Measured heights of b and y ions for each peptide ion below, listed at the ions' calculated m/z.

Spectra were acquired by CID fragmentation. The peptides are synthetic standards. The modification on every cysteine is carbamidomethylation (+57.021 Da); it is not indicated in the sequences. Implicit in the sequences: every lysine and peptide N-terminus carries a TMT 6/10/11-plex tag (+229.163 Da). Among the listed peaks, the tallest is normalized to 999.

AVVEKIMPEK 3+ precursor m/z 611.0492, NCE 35
188.642 | 20 y1^2+;
301.207 | 170 b1;
376.276 | 360 y1;
400.276 | 160 b2;
493.326 | 809 b5^2+;
499.344 | 120 b3;
505.318 | 230 y2;
549.868 | 849 b6^2+;
602.371 | 999 y3;
615.388 | 120 b7^2+;
628.387 | 170 b4;
663.915 | 10 b8^2+;
666.902 | 130 y7^2+;
716.436 | 300 y8^2+;
728.436 | 220 b9^2+;
733.412 | 380 y4;
765.970 | 340 y9^2+;
846.496 | 110 y5;
985.645 | 30 b5;
1098.729 | 30 b6;
1229.769 | 60 b7

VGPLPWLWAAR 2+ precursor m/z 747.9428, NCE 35
317.193 | 20 y3;
329.239 | 290 b1;
386.260 | 160 b2;
483.313 | 30 b3;
503.272 | 60 y4;
583.827 | 20 y10^2+;
596.397 | 360 b4;
616.357 | 50 y5;
693.450 | 10 b5;
802.436 | 30 y6;
879.529 | 220 b6;
899.489 | 430 y7;
992.613 | 330 b7;
1012.573 | 30 y8;
1109.625 | 340 y9;
1166.647 | 999 y10;
1178.692 | 80 b8;
1249.729 | 80 b9;
1320.767 | 120 b10

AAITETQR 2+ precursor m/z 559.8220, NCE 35
175.119 | 220 y1;
267.138 | 20 y4^2+;
301.207 | 270 b1;
303.178 | 40 y2;
317.661 | 60 y5^2+;
372.244 | 260 b2;
374.203 | 50 y6^2+;
404.225 | 759 y3;
485.328 | 460 b3;
533.268 | 140 y4;
586.376 | 220 b4;
634.315 | 270 y5;
715.419 | 999 b5;
747.400 | 230 y6;
816.466 | 280 b6;
818.437 | 380 y7;
944.525 | 280 b7